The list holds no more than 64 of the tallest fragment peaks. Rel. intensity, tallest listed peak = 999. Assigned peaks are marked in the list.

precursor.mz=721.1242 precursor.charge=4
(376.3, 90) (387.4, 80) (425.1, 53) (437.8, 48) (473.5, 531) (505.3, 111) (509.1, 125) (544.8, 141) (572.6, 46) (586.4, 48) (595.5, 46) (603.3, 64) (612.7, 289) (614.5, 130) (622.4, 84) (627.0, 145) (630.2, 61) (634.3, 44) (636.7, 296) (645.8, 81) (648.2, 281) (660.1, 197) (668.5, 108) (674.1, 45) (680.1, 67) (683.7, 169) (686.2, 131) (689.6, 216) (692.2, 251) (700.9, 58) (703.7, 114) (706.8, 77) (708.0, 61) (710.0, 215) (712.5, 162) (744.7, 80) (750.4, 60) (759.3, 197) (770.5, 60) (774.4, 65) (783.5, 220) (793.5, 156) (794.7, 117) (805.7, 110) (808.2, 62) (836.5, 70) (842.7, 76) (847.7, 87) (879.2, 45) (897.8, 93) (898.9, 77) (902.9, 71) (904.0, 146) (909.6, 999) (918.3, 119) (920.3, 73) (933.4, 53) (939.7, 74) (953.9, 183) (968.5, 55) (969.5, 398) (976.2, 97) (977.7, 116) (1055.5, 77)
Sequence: not identified
Observed mass: 2880.468 Da

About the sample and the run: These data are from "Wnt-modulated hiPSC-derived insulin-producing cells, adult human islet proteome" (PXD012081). This sample is of Homo sapiens origin. Recorded for this sample: run type: fraction series; material: hiPSC-derived pancreatic endocrine cells and adult pancreatic islets (mixed in TMT pool); extract: basic pH reversed-phase peptide fraction. Protease for the digest: trypsin. Spectra from Orbitrap Fusion, fragmentation method CID. Fragment tolerance: 0.5 m/z.